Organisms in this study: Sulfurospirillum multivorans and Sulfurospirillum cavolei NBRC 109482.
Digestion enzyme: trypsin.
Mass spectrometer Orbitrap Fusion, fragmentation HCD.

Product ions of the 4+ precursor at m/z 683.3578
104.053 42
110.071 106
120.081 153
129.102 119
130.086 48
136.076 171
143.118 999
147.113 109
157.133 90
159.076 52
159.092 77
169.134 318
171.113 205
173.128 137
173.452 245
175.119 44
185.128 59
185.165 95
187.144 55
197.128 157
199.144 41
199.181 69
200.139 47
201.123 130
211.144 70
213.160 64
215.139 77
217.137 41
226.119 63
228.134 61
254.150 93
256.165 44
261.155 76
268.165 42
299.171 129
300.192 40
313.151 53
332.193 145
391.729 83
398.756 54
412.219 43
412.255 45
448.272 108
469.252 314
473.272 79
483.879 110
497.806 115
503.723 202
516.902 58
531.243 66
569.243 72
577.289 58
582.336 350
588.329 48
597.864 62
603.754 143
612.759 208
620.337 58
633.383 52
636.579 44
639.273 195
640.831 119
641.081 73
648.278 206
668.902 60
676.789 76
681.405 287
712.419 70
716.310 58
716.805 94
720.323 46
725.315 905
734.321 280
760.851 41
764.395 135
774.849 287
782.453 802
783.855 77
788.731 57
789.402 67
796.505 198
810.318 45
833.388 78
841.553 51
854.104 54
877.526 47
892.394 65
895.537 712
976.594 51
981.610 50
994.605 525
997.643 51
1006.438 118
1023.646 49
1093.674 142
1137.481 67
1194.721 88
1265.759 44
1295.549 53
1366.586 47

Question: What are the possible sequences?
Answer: GIPVGWHEGENMSAATVVLTVLHAGGK (firm)

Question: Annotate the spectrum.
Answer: y1 (147.11), y3 (261.16), y4 (332.19), y5 (469.25), y6 (582.34), y7 (681.41), y8 (782.45), y8(2+) (391.73), y9 (895.54), y9(2+) (448.27), y10 (994.61), y10(2+) (497.81), y11 (1093.67), y12 (1194.72), y12(2+) (597.86), y13 (1265.76), y13(2+) (633.38), y14(2+) (668.90), y15(2+) (712.42), y23(3+) (788.73), y25(3+) (854.10), y25(4+) (640.83), b2 (171.11), b3 (268.17), y1-18 (129.10), y1-17 (130.09), y9-18 (877.53), y10-18 (976.59), a2 (143.12), SA internal (159.08), PV-28 internal (169.13), TV-28 internal (173.13), VL-28 internal (185.17), LT-28 internal (187.14), PV internal (197.13), VV internal (199.14), TV internal (201.12), IP internal (211.14), VL internal (213.16), LT internal (215.14), PVG internal (254.15), TVV internal (300.19), PVGWH internal (577.29), imm M (104.05), imm H (110.07), imm W (159.09), y25(4+) iso1 (641.08)